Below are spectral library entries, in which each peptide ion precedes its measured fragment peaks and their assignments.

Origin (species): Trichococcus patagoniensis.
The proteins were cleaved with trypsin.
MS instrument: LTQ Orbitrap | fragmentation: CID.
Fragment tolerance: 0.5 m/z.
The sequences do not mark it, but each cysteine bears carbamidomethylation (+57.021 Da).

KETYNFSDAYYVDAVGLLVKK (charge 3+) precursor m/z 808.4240
* 414.32 ... 8 "y8^2"
* 601.41 ... 10
* 602.39 ... 13
* 603.21 ... 11
* 634.60 ... 9 "y17^3"
* 648.57 ... 15
* 657.49 ... 40 "y6"
* 658.53 ... 9 "y6 M+1"
* 669.27 ... 10
* 684.85 ... 9 "y12^2"
* 691.26 ... 12
* 712.54 ... 9
* 728.75 ... 9
* 732.52 ... 10
* 741.22 ... 14 "b12^2"
* 753.78 ... 9
* 756.25 ... 14 "y7"
* 767.11 ... 8
* 771.54 ... 7
* 773.42 ... 8
* 777.28 ... 11 "y14^2"
* 783.29 ... 10 "b6"
* 790.17 ... 11
* 796.91 ... 30
* 826.22 ... 7
* 852.32 ... 7 "b7-18"
* 895.19 ... 11
* 903.28 ... 8 "b16-18^2"
* 912.32 ... 13 "b16^2"
* 913.33 ... 7
* 942.44 ... 67 "y9"
* 943.51 ... 11 "y9 M+1"
* 951.47 ... 29 "y17^2"
* 953.62 ... 8
* 968.78 ... 11 "b17^2"
* 985.13 ... 8 "b8"
* 1039.54 ... 9
* 1041.64 ... 36 "y10"
* 1042.54 ... 8 "y10 M+1"
* 1056.58 ... 9
* 1065.00 ... 9
* 1075.06 ... 12 "b19^2"
* 1083.53 ... 65 "y19^2"
* 1084.46 ... 9
* 1131.60 ... 12
* 1139.24 ... 29 "b20^2 or y20-18^2"
* 1140.05 ... 21
* 1148.24 ... 100 "y20^2"
* 1149.05 ... 16
* 1202.25 ... 13
* 1204.53 ... 34 "y11"
* 1205.42 ... 15 "y11 M+1"
* 1219.52 ... 58 "b10"
* 1220.47 ... 11 "b10 M+1"
* 1243.06 ... 13
* 1264.36 ... 8
* 1300.80 ... 8
* 1347.89 ... 9
* 1369.81 ... 10
* 1373.11 ... 13
* 1382.24 ... 15
* 1597.52 ... 9
* 1638.06 ... 8
* 1641.69 ... 10
Certainty: 99%

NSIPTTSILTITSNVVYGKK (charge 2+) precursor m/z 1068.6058
* 482.03 ... 3
* 495.44 ... 4
* 500.17 ... 3
* 594.36 ... 4
* 613.35 ... 6
* 663.85 ... 4
* 665.11 ... 3
* 777.93 ... 3
* 796.30 ... 3 "b8-18"
* 797.20 ... 3 "b8-17"
* 807.27 ... 5 "y7"
* 809.20 ... 7
* 812.47 ... 3 "y15^2"
* 891.80 ... 4
* 894.33 ... 12 "y8"
* 895.36 ... 4 "y8 M+1"
* 902.59 ... 13 "y17-18^2"
* 903.23 ... 6
* 909.17 ... 4
* 910.46 ... 7 "b9-17"
* 911.40 ... 100 "y17^2"
* 912.04 ... 96
* 913.54 ... 4
* 927.45 ... 4 "b9"
* 967.75 ... 8
* 968.45 ... 9 "y18^2"
* 992.35 ... 5
* 995.37 ... 39 "y9"
* 996.51 ... 8 "y9 M+1"
* 1010.35 ... 5 "b10-18"
* 1011.46 ... 9 "y19^2 or b10-17"
* 1050.62 ... 12
* 1051.34 ... 7
* 1059.55 ... 8 "prec-18^2"
* 1105.53 ... 9
* 1106.43 ... 4
* 1107.58 ... 3
* 1108.51 ... 18 "y10"
* 1109.54 ... 7 "y10 M+1"
* 1123.20 ... 7
* 1191.93 ... 4
* 1209.39 ... 33 "y11"
* 1210.36 ... 15 "y11 M+1"
* 1310.78 ... 3
* 1322.04 ... 8
* 1322.67 ... 35 "y12"
* 1323.49 ... 20 "y12 M+1"
* 1435.07 ... 3
* 1435.74 ... 8 "y13"
* 1436.61 ... 5 "y13 M+1"
* 1522.74 ... 14 "y14"
* 1523.57 ... 8 "y14 M+1"
* 1542.52 ... 4
* 1606.67 ... 4 "y15-17"
* 1623.64 ... 12 "y15"
* 1624.57 ... 4 "y15 M+1"
* 1641.54 ... 3
* 1675.54 ... 3
* 1725.21 ... 3
* 1786.79 ... 4 "b17-18"
* 1804.09 ... 6
* 1804.95 ... 3
* 1821.76 ... 55 "y17"
* 1822.78 ... 37 "y17 M+1"
Certainty: 99%

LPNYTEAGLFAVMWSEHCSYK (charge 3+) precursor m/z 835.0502
* 541.03 ... 7
* 553.94 ... 10 "b10^2"
* 575.48 ... 8
* 590.15 ... 7
* 614.80 ... 9
* 638.81 ... 11 "b12^2 or y16^3"
* 690.56 ... 10
* 694.90 ... 14
* 699.96 ... 6 "b6-18"
* 759.47 ... 7
* 765.24 ... 8
* 773.21 ... 16
* 782.42 ... 9
* 785.41 ... 13
* 789.00 ... 12 "b7"
* 797.57 ... 100 "b14^2 or y20^3"
* 798.35 ... 21
* 802.47 ... 9
* 803.97 ... 6
* 805.61 ... 12
* 814.70 ... 17
* 855.49 ... 6
* 858.60 ... 10
* 893.19 ... 10 "y15^2"
* 894.06 ... 10
* 910.02 ... 10 "y7"
* 911.28 ... 10
* 949.57 ... 8
* 958.19 ... 27 "y16^2"
* 959.28 ... 23
* 974.22 ... 8 "b17^2"
* 1006.26 ... 8
* 1008.36 ... 53 "y17^2"
* 1009.22 ... 38
* 1010.24 ... 8
* 1040.49 ... 7
* 1046.18 ... 10
* 1089.82 ... 29 "y18^2"
* 1091.15 ... 18
* 1094.88 ... 12
* 1096.45 ... 9
* 1097.25 ... 7
* 1138.14 ... 7
* 1139.52 ... 10
* 1146.90 ... 18 "y19^2"
* 1147.95 ... 33
* 1152.53 ... 19
* 1160.63 ... 7
* 1177.17 ... 12 "b11"
* 1178.50 ... 9
* 1179.91 ... 11
* 1187.86 ... 6
* 1195.87 ... 9 "y20^2"
* 1227.60 ... 6
* 1228.41 ... 7
* 1229.57 ... 9
* 1277.23 ... 10
* 1291.54 ... 7
* 1303.57 ... 9
* 1326.16 ... 8 "y10"
* 1327.44 ... 20
* 1407.65 ... 6 "b13"
* 1490.69 ... 6
* 1577.72 ... 7
Certainty: 99%

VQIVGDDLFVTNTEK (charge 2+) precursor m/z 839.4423
* 252.15 ... 6
* 341.19 ... 15 "b3"
* 377.12 ... 8 "y3"
* 439.66 ... 15
* 444.74 ... 5
* 446.24 ... 11
* 456.36 ... 6
* 491.10 ... 21 "y4"
* 497.26 ... 10 "b5"
* 525.18 ... 12
* 538.85 ... 7
* 545.25 ... 5
* 547.27 ... 5
* 550.27 ... 5
* 573.15 ... 6
* 592.23 ... 38 "y5"
* 599.07 ... 5
* 637.92 ... 6
* 645.00 ... 5
* 647.21 ... 5
* 673.91 ... 5
* 675.38 ... 6
* 691.45 ... 45 "y6"
* 704.70 ... 9
* 708.15 ... 22
* 723.92 ... 11
* 725.40 ... 8
* 726.26 ... 7
* 738.24 ... 6
* 741.43 ... 9
* 746.55 ... 8
* 785.87 ... 5
* 794.18 ... 5
* 795.19 ... 10
* 798.86 ... 6
* 802.65 ... 6
* 804.47 ... 6
* 816.48 ... 7
* 820.45 ... 10
* 821.31 ... 36 "y7-17"
* 822.14 ... 20 "y7-17 M+1"
* 823.79 ... 6
* 830.27 ... 10 "prec-18^2"
* 939.23 ... 6
* 986.80 ... 10
* 987.54 ... 11 "b9"
* 988.23 ... 7
* 1019.95 ... 6
* 1066.41 ... 17 "y9"
* 1068.19 ... 6
* 1086.13 ... 27
* 1104.24 ... 6
* 1169.33 ... 11 "b11-18"
* 1181.64 ... 12 "y10"
* 1187.28 ... 16 "b11"
* 1238.19 ... 100 "y11"
* 1238.95 ... 5
* 1263.89 ... 5
* 1301.49 ... 14 "b12"
* 1337.34 ... 58 "y12"
* 1402.35 ... 7
* 1436.32 ... 7
* 1450.54 ... 42 "y13"
* 1609.37 ... 7
Certainty: 99%